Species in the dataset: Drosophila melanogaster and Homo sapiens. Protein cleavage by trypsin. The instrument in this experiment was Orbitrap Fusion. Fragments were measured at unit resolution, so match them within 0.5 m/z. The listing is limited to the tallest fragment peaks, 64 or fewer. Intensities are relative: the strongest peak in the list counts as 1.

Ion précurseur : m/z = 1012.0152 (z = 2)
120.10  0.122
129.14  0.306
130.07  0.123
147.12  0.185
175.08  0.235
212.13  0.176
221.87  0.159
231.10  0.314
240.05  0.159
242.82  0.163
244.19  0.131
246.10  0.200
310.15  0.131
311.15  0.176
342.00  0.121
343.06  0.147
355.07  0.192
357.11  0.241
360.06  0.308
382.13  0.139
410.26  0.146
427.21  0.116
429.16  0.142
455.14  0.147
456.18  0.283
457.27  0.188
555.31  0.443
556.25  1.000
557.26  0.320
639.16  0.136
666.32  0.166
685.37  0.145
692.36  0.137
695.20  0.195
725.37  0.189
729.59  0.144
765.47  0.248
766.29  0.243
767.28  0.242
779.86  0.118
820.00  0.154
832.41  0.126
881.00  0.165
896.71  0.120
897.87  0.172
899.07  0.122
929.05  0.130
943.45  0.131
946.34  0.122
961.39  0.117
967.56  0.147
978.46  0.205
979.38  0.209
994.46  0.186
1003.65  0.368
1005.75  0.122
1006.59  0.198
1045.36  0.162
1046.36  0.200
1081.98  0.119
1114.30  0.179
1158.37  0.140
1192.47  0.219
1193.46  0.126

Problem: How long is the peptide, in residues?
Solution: It has 19 residues.

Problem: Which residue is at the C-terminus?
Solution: Lysine, symbol K.

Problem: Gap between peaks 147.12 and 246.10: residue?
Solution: gap=98.98; residue=valine (V); residue mass=99.07

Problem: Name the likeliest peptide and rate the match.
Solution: TEELTEKDVGTGAGLFEVK 99%

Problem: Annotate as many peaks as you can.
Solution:
Imm-F: 120.10
y(1)-H2O: 129.14
y(1): 147.12
b(2): 231.10
y(2): 246.10
b(3)-H2O: 342.00
y(3)-H2O: 357.11
b(3): 360.06
b(4)-H2O: 455.14
b(5)-H2O: 556.25
b(5)-H2O iso1: 557.26
y(6): 692.36
y(14)²⁺: 725.37
y(16)²⁺: 832.41
b(8): 946.34
y(10)-NH3 or y(18)²⁺: 961.39
y(10): 978.46
b(9): 1045.36
y(12): 1192.47
y(12) iso1: 1193.46

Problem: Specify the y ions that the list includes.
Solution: y1, y2, y6, y10, y12, y14 and y16.

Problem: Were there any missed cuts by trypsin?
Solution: The number of missed sites is 1: after K7.

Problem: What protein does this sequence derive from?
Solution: T-complex protein 1 subunit gamma (CCT3, P48605, Drosophila melanogaster), residues 337 to 355.